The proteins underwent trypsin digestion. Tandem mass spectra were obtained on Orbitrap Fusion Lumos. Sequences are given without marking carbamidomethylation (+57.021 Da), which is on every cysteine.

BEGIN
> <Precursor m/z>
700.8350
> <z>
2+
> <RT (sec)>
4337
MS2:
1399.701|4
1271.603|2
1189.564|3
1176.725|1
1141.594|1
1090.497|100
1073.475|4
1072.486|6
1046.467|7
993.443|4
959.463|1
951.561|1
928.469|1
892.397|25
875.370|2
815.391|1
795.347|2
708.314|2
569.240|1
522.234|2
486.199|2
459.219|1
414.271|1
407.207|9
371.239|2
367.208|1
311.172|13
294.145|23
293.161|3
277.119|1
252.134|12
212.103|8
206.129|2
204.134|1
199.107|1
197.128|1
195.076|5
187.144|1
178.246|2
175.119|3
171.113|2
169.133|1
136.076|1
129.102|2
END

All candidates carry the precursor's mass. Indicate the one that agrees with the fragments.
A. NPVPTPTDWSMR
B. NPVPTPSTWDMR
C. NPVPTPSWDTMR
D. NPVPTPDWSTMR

Option: C; peptide: NPVPTPSWDTMR. In terms of matched b and y ions, the counts are 8 for A, 9 for B, 11 for C and 9 for D.

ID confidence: 0.99
What each peak is:
  169.133 internal PV-CO
  171.113 internal PT-CO
  175.119 y1
  195.076 b2-NH3
  197.128 internal PV
  199.107 internal PT
  212.103 b2
  293.161 b3-H2O
  294.145 b3-NH3
  311.172 b3
  407.207 y3
  486.199 internal PSWD
  522.234 y4
  708.314 y5
  795.347 y6
  875.370 y7-NH3
  892.397 y7
  993.443 y8
  1072.486 y9-H2O
  1073.475 y9-NH3
  1090.497 y9
  1189.564 y10